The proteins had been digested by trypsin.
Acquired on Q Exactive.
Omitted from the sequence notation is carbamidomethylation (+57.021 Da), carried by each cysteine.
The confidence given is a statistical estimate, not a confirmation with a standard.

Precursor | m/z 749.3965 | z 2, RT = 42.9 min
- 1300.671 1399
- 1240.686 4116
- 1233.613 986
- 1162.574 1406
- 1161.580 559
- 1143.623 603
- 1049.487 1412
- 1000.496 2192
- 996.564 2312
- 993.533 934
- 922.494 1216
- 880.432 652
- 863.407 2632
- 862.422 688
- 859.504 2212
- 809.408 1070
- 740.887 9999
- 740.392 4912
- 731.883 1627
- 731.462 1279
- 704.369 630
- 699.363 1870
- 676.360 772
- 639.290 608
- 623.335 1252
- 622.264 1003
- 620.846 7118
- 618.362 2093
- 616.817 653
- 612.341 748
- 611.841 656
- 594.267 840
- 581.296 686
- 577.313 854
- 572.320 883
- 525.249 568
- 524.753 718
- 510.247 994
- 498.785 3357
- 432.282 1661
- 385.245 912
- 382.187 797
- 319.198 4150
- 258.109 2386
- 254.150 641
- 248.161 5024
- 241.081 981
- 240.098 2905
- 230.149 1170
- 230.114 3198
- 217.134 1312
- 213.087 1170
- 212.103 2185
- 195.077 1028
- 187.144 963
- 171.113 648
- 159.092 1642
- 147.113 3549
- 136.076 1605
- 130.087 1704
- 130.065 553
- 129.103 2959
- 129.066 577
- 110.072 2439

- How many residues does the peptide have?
  Length: 12 residues.

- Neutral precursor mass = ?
  The expression (m/z − 1.00728) × 2 evaluates to 1496.778 Da.

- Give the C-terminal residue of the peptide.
  K, that is, lysine.

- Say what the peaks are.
  147.113	y(1)
248.161	y(2)
319.198	y(3)
432.282	y(4)
618.362	y(5)
859.504	y(7)
996.564	y(8)
498.785	y(8) 2+
1143.623	y(9)
572.320	y(9) 2+
1240.686	y(10)
620.846	y(10) 2+
258.109	b(2)
639.290	b(5)
880.432	b(7)
129.103	y(1)-H2O
130.087	y(1)-NH3
230.149	y(2)-H2O
611.841	y(10)-H2O 2+
240.098	b(2)-H2O
241.081	b(2)-NH3
622.264	b(5)-NH3
862.422	b(7)-H2O
863.407	b(7)-NH3
1049.487	b(8)-NH3
524.753	b(8)-H2O 2+
525.249	b(8)-NH3 2+
1161.580	b(9)-H2O
1162.574	b(9)-NH3
581.296	b(9)-H2O 2+
1233.613	b(10)-NH3
616.817	b(10)-H2O 2+
230.114	a(2)
740.392	p-H2O 2+
740.887	p-NH3 2+
382.187	int PFH
510.247	int PFHQ
623.335	int PFHQI
809.408	int PFHQIW
110.072	immonium H
159.092	immonium W
612.341	y(10)-H2O 2+ 13C

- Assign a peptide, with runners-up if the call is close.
  - QEPFHQIWLATK | 99%

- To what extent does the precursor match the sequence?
  The computed m/z is 749.3961; the error is therefore +0.6 ppm.